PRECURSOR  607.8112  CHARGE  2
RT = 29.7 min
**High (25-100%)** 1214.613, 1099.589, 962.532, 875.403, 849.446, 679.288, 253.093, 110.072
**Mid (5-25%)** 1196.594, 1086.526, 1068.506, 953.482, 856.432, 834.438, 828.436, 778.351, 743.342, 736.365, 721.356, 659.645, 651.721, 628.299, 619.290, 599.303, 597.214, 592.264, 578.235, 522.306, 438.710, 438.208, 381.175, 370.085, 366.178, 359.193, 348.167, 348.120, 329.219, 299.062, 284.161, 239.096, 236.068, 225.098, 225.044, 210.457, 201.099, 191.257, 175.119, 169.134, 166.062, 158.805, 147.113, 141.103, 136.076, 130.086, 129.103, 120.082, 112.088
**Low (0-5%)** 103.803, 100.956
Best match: not identified
Observed mass: 1213.608 Da

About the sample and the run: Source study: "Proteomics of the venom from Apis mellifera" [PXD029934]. In terms of species, the sample is from Apis mellifera. Proteo-transcriptomic and comparative genomic study of the origin of bee venom genes across hymenopteran genomes. This dataset holds a single shotgun proteomics run of crude honeybee venom used to validate transcriptome-predicted venom proteins. Sample conditions: material: crude venom. Peptides were produced with trypsin as the protease. Acquired on Q Exactive HF-X.